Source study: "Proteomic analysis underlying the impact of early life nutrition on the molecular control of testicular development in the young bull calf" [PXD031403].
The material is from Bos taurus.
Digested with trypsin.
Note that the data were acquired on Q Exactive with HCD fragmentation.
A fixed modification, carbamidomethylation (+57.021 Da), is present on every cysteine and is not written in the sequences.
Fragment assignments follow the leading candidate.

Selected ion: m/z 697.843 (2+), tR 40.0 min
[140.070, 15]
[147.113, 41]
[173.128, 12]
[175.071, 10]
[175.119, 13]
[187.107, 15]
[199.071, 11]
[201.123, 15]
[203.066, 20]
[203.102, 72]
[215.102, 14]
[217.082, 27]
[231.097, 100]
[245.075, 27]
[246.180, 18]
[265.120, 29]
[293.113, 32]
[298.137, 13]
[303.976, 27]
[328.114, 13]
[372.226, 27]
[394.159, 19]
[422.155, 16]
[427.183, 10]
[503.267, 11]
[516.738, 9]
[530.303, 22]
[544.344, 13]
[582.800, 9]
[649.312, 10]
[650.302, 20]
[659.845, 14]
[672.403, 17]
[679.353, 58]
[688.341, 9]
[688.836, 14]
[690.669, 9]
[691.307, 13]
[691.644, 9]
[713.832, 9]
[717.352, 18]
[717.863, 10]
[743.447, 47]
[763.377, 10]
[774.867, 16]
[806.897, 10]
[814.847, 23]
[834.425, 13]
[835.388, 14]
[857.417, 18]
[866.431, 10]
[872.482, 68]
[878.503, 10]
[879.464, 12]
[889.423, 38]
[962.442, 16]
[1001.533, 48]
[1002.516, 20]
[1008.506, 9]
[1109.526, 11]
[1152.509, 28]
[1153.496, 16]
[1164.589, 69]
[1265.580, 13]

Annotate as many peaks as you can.
147.113 = y1 +K, 246.180 = y2 +V, 544.344 = y5 +NAI, 672.403 = y6 +Q, 743.447 = y7 +A, 372.226 = y7²⁺, 872.482 = y8 +E, 1001.533 = y9 +E, 1164.589 = y10 +Y, 582.800 = y10²⁺, 231.097 = b2 +TE, 394.159 = b3 +Y, 203.102 = a2, 688.836 = parent-H2O²⁺, 265.120 = internal EY-CO, 293.113 = internal EY, 422.155 = internal EYE

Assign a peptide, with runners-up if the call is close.
TEYEEAQNAIVK
How sure: very strong, 99%

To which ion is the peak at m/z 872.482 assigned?
The ion observed at m/z 872.482 is y8. It represents the last 8 residues (EAQNAIVK), charge 1+.

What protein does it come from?
DNA mismatch repair protein Msh2 (MSH2, Q3MHE4), residues 568 to 579.

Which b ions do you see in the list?
b2 and b3.